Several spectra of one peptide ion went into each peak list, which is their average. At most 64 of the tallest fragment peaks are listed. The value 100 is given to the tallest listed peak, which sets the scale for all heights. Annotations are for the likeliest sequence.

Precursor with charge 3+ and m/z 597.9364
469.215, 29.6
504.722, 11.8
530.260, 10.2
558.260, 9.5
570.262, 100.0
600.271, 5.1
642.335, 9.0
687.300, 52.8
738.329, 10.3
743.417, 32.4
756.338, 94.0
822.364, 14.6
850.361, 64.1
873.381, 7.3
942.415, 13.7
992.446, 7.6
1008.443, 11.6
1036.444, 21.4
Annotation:
469.215  y3 +YMR
570.262  y4 +T
756.338  y5 +W
942.415  y6 +W
558.260  b5
687.300  b6 +E
850.361  b7 +Y
1036.444  b8 +W
738.329  y5-H2O
530.260  a5
822.364  a7
1008.443  a8
Best match: YSHGIEYWWTYMR
ID confidence: high
Modified residues: none; Chemical formula: C86H110N20O21S; Share of listed intensity explained: 86%; Bond coverage: 6 of 12; Order taken from the database: Y1-I5, Y11-R13

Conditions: The biological source of the sample is Zea mays. How were the ions fragmented? By CID.